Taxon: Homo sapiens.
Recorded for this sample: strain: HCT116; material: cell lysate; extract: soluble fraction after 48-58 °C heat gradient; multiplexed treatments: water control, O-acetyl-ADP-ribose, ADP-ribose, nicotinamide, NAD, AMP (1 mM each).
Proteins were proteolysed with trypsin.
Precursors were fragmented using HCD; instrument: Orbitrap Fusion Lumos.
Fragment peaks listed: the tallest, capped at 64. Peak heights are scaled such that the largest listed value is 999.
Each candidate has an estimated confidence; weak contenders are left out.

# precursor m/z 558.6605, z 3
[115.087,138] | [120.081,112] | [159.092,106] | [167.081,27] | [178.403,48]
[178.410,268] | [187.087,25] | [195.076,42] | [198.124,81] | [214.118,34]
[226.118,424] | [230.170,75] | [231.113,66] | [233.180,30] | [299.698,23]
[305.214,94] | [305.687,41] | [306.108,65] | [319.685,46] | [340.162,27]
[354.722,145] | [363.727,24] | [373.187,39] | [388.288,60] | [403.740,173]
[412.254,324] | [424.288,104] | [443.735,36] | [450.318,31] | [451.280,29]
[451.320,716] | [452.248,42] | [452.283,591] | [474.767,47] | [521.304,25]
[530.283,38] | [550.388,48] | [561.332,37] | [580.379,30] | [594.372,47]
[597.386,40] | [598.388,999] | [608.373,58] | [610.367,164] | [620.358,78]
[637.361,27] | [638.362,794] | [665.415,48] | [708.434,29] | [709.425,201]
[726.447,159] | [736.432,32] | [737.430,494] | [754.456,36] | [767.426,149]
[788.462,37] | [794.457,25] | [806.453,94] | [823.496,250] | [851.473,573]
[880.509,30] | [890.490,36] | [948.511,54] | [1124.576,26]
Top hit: [+304.2071]-FWVNPQFK[+304.2071] [high]
Modifications: a TMTpro tag on the N-terminus and a TMTpro tag on K8 | Protein's organism: Homo sapiens
Identified fragments: 598.388 = y2; 638.362 = b2; 451.320 = y1; 452.283 = b1; 851.473 = b4; 737.430 = b3; 226.118 = int. PQ; 412.254 = y4(2+); 823.496 = y4; 403.740 = y4-NH3(2+); 610.367 = a2; 726.447 = y3; 120.081 = imm(F); 159.092 = imm(W); 424.288 = a1; 305.214 = cleaved tag; 198.124 = int. PQ-CO; 620.358 = b2-H2O; 373.187 = int. PQF; 214.118 = int. VN; 580.379 = y2-H2O; 708.434 = y3-H2O; 340.162 = int. NPQ; 363.727 = y3(2+); 299.698 = y2(2+)